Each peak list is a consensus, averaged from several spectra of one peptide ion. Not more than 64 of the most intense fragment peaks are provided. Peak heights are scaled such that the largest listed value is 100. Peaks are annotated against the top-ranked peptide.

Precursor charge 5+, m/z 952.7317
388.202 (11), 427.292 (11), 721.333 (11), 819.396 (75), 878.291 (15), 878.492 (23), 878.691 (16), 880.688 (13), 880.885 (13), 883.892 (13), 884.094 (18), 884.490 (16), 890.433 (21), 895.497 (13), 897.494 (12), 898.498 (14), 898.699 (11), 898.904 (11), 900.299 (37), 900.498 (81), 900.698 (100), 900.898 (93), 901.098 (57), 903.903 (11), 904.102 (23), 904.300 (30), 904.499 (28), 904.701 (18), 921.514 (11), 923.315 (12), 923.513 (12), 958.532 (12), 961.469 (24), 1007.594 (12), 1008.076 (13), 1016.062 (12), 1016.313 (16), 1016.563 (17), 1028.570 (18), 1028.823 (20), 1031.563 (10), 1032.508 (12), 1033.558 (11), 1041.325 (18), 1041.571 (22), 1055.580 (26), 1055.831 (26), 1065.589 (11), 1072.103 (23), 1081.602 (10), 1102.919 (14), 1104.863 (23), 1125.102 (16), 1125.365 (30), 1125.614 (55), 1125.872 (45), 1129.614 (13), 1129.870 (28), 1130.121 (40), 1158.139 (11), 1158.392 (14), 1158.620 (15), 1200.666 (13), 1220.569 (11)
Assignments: [(388.20, "b3 +C[+57.0215]VK"), (1007.59, "b19^2"), (1072.10, "b20^2 +E"), (1200.67, "b22^2 +WA"), (921.51, "b25^3 +KYA"), (1102.92, "b30^3"), (427.29, "y4-H2O")]
Shortlist:
* C[+57.0215]VKPPIVIGDISRPAPITVEWAKYAQSLTDKPVKGMLTGPVTIL (confidence 0.60)
* anything else (confidence 0.40)

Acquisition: The sample was taken from Escherichia coli. The experiment used HCD for fragmentation.